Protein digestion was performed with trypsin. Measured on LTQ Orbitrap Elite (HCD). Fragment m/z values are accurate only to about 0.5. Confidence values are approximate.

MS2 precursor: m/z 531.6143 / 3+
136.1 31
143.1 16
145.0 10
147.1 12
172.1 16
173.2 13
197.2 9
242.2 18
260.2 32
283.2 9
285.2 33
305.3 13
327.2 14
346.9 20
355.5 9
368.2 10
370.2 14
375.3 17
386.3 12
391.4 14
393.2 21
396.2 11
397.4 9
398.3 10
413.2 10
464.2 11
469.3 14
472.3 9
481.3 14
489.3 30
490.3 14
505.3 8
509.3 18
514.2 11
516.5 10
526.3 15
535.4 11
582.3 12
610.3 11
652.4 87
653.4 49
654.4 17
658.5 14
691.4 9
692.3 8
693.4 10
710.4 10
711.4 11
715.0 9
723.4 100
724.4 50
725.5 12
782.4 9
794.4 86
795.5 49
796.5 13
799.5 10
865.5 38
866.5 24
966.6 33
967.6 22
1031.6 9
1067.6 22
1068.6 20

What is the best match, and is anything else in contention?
{"GALGNITTAAAYNDLK": 0.99}

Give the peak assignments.
136.1 = immonium Y; 147.1 = y1; 242.2 = b3; 260.2 = y2; 375.3 = y3; 391.4 = b9-H2O(2+); 396.2 = b5-NH3; 413.2 = b5; 472.3 = y4-NH3; 489.3 = y4; 509.3 = b6-NH3; 526.3 = b6; 652.4 = y5; 653.4 = y5 iso1; 658.5 = b14-H2O(2+); 715.0 = b15-H2O(2+); 723.4 = y6; 724.4 = y6 iso1; 794.4 = y7; 795.5 = y7 iso1; 799.5 = b9; 865.5 = y8; 866.5 = y8 iso1; 966.6 = y9; 967.6 = y9 iso1; 1067.6 = y10

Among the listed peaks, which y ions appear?
y1, y2, y3, y4, y5, y6, y7, y8, y9 and y10.